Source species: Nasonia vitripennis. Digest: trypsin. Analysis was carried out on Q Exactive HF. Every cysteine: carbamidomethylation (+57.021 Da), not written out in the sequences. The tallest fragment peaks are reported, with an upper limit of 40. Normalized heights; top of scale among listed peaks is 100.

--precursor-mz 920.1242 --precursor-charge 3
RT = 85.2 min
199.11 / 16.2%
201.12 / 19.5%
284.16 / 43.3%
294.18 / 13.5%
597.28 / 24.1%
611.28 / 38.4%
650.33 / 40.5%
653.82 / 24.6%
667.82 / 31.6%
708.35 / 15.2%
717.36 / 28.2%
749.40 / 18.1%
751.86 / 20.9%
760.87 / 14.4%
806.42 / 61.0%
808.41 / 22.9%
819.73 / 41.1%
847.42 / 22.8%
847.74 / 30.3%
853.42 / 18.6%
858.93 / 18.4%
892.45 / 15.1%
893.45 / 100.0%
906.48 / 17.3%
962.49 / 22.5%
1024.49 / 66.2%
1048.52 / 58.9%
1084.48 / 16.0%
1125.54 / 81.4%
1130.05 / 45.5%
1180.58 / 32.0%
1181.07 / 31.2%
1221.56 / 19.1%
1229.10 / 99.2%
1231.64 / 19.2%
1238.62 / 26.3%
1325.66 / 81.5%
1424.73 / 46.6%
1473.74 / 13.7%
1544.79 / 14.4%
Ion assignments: 893.45 y8, 1229.10 y22 2+, 1325.66 y12, 1125.54 y10, 1024.49 y9, 806.42 y7, 1048.52 y19 2+, 1424.73 y13, 1130.05 y20 2+, 284.16 b3-H2O, 819.73 y22 3+, 650.33 y5, 611.28 b11 2+, 1180.58 y21 2+, 667.82 b12 2+, 717.36 b13 2+, 1238.62 y11, 808.41 b15-H2O 2+, 751.86 b14-H2O 2+, 201.12 b2, 1221.56 b11, 853.42 y23 3+, 858.93 b16-H2O 2+, 749.40 y6, 199.11 TP internal, 1084.48 b10, 708.35 b13-H2O 2+, 760.87 b14 2+
Candidates, best first:
1. LSTPTYGDLNHLVSLTMSGVTTCLR plus a sodium ion in place of a proton (+21.982 Da), site not determined: good